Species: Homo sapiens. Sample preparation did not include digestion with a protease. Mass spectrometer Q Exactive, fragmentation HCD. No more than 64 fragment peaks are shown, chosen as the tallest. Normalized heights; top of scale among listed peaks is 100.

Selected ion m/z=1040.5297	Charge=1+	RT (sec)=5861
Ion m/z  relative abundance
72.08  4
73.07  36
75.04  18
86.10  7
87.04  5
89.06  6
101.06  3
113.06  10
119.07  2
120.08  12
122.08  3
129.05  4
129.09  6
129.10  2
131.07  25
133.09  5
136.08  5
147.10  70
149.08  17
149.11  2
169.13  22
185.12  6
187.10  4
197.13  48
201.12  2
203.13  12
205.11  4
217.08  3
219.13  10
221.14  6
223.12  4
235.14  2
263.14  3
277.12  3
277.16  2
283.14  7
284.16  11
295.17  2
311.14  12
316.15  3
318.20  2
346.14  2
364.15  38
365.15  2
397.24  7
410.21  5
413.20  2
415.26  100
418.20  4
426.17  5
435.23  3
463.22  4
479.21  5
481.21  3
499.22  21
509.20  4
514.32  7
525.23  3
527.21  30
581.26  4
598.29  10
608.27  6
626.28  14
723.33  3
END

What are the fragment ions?
72.08 (imm. V), 86.10 (imm. L/I), 120.08 (imm. F), 136.08 (imm. Y), 201.12 (y2-H2O), 217.08 (b2), 219.13 (y2), 284.16 (internal-PVS), 318.20 (y3), 364.15 (b3), 397.24 (y4-H2O), 410.21 (internal-FYV), 415.26 (y4), 426.17 (internal-DFY), 499.22 (a4), 509.20 (b4-H2O), 514.32 (y5), 525.23 (internal-DFYV), 527.21 (b4), 598.29 (a5), 608.27 (b5-H2O), 626.28 (b5), 723.33 (b6)

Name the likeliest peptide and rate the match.
TDFYVPVSL - confident

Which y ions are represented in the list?
y2, y3, y4 and y5.

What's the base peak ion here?
m/z 415.26 is y4: the last 4 residues (PVSL), charge 1+.

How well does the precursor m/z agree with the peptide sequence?
With a calculated m/z of 1040.5299, the error comes to -0.2 ppm.

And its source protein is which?
Arylsulfatase A (ARSA, P15289), residues 60 to 68.